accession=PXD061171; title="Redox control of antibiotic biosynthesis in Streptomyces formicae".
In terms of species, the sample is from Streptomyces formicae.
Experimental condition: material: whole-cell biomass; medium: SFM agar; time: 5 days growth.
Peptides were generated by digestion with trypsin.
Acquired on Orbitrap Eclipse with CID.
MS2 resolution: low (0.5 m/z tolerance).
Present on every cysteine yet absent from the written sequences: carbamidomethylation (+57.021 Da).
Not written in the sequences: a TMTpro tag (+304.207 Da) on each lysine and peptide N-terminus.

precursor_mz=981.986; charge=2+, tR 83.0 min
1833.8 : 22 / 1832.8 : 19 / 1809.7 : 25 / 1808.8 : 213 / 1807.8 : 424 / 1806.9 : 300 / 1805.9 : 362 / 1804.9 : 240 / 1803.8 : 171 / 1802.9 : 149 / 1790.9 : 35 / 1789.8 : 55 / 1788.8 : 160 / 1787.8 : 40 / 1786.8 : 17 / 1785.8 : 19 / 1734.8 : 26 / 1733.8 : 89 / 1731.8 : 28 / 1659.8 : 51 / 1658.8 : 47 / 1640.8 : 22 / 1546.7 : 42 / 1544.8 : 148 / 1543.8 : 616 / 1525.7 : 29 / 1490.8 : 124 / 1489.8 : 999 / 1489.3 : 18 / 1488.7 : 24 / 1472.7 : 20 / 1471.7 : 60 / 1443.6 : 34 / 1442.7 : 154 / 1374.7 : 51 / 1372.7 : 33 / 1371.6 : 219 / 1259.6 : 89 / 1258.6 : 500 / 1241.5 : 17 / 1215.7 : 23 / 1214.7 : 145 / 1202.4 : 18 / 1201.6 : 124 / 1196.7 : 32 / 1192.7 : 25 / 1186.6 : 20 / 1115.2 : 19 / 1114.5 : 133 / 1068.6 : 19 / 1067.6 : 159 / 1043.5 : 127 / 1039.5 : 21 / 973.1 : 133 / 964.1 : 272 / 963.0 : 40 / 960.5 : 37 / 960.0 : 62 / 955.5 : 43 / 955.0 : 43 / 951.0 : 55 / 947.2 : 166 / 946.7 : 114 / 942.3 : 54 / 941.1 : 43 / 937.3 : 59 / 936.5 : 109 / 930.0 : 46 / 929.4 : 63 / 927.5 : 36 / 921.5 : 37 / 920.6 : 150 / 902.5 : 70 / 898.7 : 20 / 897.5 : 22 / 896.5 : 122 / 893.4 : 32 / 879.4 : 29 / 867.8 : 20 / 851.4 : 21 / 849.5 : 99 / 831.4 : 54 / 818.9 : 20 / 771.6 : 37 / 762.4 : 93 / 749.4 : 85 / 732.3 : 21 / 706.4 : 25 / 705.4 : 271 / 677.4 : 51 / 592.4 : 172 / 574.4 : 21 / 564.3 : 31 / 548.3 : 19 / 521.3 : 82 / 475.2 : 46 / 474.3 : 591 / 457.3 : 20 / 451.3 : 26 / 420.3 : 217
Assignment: DTALGSAFFCDGIER
Match confidence: 99%
Calculated monoisotopic mass: 1961.9478 Da; Cleavages seen: 13 of 14; Protein match: Secreted protein (KY5_7878, A0A291QN11); Residues: 172-186; Observed mass: 1961.957 Da
Fragment assignments: b1+ at 420.3, y4-NH3+ at 457.3, y4+ at 474.3, y4+ isotope at 475.2, b2+ at 521.3, a3+ at 564.3, b3-H2O+ at 574.4, b3+ at 592.4, a4+ at 677.4, b4+ at 705.4, b4+ isotope at 706.4, y6-NH3+ at 732.3, y6+ at 749.4, b5+ at 762.4, b6-H2O+ at 831.4, b6+ at 849.5, y7-NH3+ at 879.4, y7+ at 896.5, y7+ isotope at 897.5, b7-H2O+ at 902.5, b7+ at 920.6, b7+ isotope at 921.5, precursor-H2O++ at 973.1, y8+ at 1043.5, b8+ at 1067.6, b8+ isotope at 1068.6, y9+ at 1114.5, b9-H2O+ at 1196.7, y10+ at 1201.6, y10+ isotope at 1202.4, b9+ at 1214.7, b9+ isotope at 1215.7, y11+ at 1258.6, y11+ isotope at 1259.6, y12+ at 1371.6, y12+ isotope at 1372.7, b10+ at 1374.7, y13+ at 1442.7, y13+ isotope at 1443.6, b11-H2O+ at 1471.7, b11+ at 1489.8, b11+ isotope at 1490.8, y14-H2O+ at 1525.7, y14+ at 1543.8, y14+ isotope at 1544.8, b12+ at 1546.7, b14+ at 1788.8, b14+ isotope at 1789.8